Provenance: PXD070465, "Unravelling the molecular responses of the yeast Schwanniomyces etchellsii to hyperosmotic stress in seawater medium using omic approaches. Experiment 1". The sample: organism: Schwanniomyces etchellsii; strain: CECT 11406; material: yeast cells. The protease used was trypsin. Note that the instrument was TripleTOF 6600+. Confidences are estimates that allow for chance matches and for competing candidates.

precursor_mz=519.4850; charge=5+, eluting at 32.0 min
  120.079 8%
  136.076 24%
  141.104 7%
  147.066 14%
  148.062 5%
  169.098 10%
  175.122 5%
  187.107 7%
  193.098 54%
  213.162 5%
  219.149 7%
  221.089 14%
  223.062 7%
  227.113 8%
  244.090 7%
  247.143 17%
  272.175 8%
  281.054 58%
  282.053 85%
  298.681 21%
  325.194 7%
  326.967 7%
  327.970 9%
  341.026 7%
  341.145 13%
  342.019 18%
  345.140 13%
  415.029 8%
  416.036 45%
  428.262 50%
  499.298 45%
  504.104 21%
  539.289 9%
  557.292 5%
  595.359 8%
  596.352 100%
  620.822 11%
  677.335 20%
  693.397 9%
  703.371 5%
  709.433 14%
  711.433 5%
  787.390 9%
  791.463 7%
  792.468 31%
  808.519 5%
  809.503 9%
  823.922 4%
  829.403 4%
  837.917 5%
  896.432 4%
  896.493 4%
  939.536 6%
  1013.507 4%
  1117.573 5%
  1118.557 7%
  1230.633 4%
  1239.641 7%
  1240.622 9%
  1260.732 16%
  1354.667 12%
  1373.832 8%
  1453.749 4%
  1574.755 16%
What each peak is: y6 596.352; a2 193.098; y4 428.262; y5 499.298; Imm-Y 136.076; y6²⁺ 298.681; y7 709.433; b2 221.089; int(NPE) 341.145; int(TGAD) 345.140; b15²⁺ 787.390; y2 272.175; y12-NH3²⁺ 595.359; y8-NH3 791.463; y1 175.122; y8 808.519
Ranked matches:
1) GYNPENLKEALTGADVIVIPAGVPR [90%]
Chemical formula: C116H189N31O36
Precursor error: -1.0 ppm
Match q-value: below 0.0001
Precursor neutral mass: 2592.389 Da
Stretches of unproven order: G1-Y2, N3-D15, V16-I17, G22-V23